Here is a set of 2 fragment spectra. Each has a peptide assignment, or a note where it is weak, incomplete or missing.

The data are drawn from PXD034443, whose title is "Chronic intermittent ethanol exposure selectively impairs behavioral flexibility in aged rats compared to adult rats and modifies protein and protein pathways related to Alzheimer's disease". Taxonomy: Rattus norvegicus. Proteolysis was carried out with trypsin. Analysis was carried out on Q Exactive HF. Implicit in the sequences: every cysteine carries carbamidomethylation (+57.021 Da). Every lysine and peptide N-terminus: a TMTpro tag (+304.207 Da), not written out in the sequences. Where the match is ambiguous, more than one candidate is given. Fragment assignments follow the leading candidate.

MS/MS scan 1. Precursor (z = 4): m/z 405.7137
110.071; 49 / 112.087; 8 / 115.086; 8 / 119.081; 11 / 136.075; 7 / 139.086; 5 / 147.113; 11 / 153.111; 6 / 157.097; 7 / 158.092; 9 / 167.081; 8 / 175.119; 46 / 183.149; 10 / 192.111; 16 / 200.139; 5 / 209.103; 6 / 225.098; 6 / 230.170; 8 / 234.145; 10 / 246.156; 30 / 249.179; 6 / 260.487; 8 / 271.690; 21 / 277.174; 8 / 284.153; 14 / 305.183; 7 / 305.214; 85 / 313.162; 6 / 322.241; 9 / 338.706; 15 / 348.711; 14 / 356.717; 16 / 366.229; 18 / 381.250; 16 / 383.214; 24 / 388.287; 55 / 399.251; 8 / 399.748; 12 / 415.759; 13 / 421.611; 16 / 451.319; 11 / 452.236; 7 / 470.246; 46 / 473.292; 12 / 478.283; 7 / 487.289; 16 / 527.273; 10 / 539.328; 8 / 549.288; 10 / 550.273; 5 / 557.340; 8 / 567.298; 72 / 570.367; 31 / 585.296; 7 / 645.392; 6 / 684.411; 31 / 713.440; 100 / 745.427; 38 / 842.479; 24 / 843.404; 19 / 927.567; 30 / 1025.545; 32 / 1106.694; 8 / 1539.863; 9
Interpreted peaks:
110.071: immonium H
112.087: immonium R-NH3
158.092: y1-NH3
175.119: y1
192.111: y3++
246.156: y2
284.153: y5++
305.214: whole tag
338.706: b3++
383.214: y3
452.236: y4-H2O
470.246: y4
478.283: b6-H3PO4++
527.273: b6++
549.288: y5-H2O
550.273: y5-NH3
567.298: y5
745.427: b4-H3PO4
842.479: b5-H3PO4
843.404: b4
Leading candidate: QSRS[Phospho]PLPSHAR - 0.80; QS[Phospho]RSPLPSHAR - 0.15
Protein: Myelin basic protein (Mbp, P02688); Precursor neutral mass: 1618.826 Da

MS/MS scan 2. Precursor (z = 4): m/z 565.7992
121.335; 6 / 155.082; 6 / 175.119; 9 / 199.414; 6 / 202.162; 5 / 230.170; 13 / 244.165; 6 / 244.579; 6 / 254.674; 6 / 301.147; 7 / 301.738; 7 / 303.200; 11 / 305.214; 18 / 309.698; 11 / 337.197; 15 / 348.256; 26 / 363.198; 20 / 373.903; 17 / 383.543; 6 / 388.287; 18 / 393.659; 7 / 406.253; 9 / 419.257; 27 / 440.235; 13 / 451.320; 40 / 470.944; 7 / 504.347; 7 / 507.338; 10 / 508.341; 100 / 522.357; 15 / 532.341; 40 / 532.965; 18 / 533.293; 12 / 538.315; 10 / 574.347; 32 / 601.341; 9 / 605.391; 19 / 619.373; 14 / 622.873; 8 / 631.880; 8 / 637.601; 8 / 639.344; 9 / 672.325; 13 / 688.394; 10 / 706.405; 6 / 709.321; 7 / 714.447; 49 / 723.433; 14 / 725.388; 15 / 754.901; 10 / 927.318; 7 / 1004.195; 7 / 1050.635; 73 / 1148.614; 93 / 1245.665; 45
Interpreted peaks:
254.674: y2++
305.214: whole tag
419.257: b1
451.320: y1
504.347: a2
508.341: y2
532.341: b2
533.293: b6++
619.373: y3-NH3
672.325: b8++
706.405: y4-NH3
714.447: b4-H3PO4
723.433: y4
1148.614: b7-H3PO4
1245.665: b8-H3PO4
Leading candidate: NIVT[Phospho]PRT[Phospho]PPPSQGK - 0.99
Error: +0.1 ppm; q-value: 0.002; Protein: Myelin basic protein (Mbp, P02688); Precursor neutral mass: 2259.168 Da; Order taken from the database: V3-R6, T7-P8, S11-Q12